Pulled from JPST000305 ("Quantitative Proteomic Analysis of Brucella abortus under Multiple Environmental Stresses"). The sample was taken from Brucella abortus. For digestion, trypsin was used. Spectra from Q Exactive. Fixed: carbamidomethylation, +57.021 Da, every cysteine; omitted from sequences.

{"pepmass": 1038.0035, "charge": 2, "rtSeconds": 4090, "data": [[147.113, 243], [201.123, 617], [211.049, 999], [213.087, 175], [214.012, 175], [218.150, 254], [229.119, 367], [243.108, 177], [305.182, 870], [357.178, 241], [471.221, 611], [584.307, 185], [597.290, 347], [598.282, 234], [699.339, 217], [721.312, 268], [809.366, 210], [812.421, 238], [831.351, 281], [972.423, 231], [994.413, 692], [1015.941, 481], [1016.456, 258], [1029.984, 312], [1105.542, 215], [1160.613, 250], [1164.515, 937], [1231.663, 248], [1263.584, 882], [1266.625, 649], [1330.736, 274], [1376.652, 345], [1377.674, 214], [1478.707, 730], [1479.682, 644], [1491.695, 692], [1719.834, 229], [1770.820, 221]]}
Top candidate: DLQNLDIVGIYPDYESAK with a sodium ion in place of a proton (+21.982 Da) (unlocalised)
Reliability: probable, 90%
From protein: DUF4170 domain-containing protein (BruAb2_0209, Q579N2) | Protein positions: 29-46 | Neutral mass: 2073.992 Da
Peak assignments: y1+ at 147.113; y2+ at 218.150; y3+ at 305.182; y5+ at 597.290; y7+ at 831.351; y8+ at 994.413; y10+ at 1164.515; y11+ at 1263.584; y13+ at 1491.695; b2+ at 229.119; b3+ at 357.178; b4+ at 471.221; b5+ at 584.307; b6+ at 699.339; b7+ at 812.421; b13+ at 1478.707; b15+ at 1770.820; a2+ at 201.123; int QN at 243.108